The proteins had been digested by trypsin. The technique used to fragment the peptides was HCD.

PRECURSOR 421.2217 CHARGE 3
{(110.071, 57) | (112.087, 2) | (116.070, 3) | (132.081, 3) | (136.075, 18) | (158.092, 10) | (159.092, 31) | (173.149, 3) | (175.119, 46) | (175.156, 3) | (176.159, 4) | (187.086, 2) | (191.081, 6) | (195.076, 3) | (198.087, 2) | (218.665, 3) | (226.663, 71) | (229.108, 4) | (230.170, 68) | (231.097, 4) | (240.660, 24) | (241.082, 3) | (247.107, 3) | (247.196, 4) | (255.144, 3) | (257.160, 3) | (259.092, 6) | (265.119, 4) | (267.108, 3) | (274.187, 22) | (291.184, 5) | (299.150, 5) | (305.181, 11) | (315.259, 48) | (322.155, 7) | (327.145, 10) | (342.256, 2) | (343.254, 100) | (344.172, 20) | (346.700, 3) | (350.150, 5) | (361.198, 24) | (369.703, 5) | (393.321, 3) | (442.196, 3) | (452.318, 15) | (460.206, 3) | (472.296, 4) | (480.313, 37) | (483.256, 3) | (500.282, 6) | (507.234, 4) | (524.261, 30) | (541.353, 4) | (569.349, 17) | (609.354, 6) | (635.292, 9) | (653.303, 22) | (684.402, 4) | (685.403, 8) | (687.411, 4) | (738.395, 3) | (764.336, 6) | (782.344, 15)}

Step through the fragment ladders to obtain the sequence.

The precursor appears at m/z 421.2217 with charge 3+; its neutral mass is 1260.643 Da.

y ions read from the C-terminal end; the starting point is water plus a proton (19.018):
y1 175.119: +156.101 = R
y2 361.198: +186.079 = W
y3 524.261: +163.063 = Y
y4 653.303: +129.042 = E
y5 782.344: +129.041 = E
Taking the last y ion from MH+ leaves 479.31 = perhaps H + L/I, after taking off the terminal +229.16 (order unknown)

The b ladder begins at 1.007 (a proton) and is read from the N-terminus:
b1 343.254: +342.247 = L/I with the terminal +229.16
b2 480.313: +137.059 = H
b3 609.354: +129.041 = E
b4 738.395: +129.041 = E
Last b ion to whole peptide (MH+, less water): 505.24 = unidentified residues

(tmt)-LHEEYWR matches; calculated mass 1260.645 Da. The steps do not tell L from I, so the letters chosen there are not shown by the ladders.

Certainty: 99%
Assignments:
110.071  H immonium
112.087  R-NH3 immonium
136.075  Y immonium
158.092  y1-NH3
159.092  W immonium
175.119  y1
230.170  cleaved tag
231.097  int EE-CO
240.660  b2++
241.082  int EE-H2O
259.092  int EE
267.108  int HE
305.181  b3++
315.259  a1
322.155  int YW-CO
343.254  b1
344.172  y2-NH3
350.150  int YW
361.198  y2
369.703  b4++
452.318  a2
460.206  y6++
480.313  b2
507.234  y3-NH3
524.261  y3
609.354  b3
635.292  y4-H2O
653.303  y4
738.395  b4
764.336  y5-H2O
782.344  y5